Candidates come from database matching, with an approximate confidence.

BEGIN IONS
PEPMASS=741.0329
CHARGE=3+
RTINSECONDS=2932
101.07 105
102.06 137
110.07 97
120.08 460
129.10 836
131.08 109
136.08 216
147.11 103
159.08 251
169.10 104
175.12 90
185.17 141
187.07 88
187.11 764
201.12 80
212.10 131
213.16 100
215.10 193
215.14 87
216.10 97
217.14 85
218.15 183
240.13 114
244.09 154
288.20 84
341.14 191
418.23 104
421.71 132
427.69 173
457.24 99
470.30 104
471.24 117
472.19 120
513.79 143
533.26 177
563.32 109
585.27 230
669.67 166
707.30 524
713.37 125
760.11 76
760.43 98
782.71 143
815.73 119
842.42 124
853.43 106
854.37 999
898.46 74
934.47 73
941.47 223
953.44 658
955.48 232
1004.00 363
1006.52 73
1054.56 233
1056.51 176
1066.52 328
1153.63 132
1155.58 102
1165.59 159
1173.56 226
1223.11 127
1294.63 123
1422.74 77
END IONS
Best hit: DVPNEMLKEVLVFC[Propionamide]DEAAK (0.90)
Chemical formula: C97H157N23O32S2
Calculated monoisotopic mass: 2220.0806 Da
Mass error: -1.7 ppm
Intensity explained: 68%
Bond coverage: 14 of 18
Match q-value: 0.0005
Source protein: NADH-quinone oxidoreductase subunit D (nuoD, B2ULZ0)
Location: 186-204
Taxon: Akkermansia muciniphila
Order not shown by the fragments: D1-V2, E5-L7, E16-A17
Fragment ions: imm(E) 102.06, imm(F) 120.08, y1-H2O 129.10, y1 147.11, int. VL-CO 185.17, a2 187.11, y2-NH3 201.12, int. PN 212.10, int. VL 213.16, b2 215.10, int. NE-CO 216.10, y2 218.15, int. NE 244.09, int. PNE 341.14, y4 418.23, y7^2 427.69, int. LKEV 470.30, int. PNEM 472.19, y5 533.26, int. PNEML 585.27, y17^3 669.67, y6 707.30, y7 854.37, y15^2 898.46, y8 953.44, y16^2 955.48, y17^2 1004.00, b9 1056.51, y9 1066.52, b10 1155.58, y10 1165.59, y11 1294.63, y12 1422.74

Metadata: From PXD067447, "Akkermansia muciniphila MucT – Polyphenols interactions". The sample was sourced from Akkermansia muciniphila ATCC BAA-835. Sample details: strain: MucT (ATCC BAA-835); material: cells; medium: basal medium; treatment: vehicle control; time: 21 h. Digestion enzyme: trypsin. The spectra come from Orbitrap Exploris 480, and fragmentation was by HCD.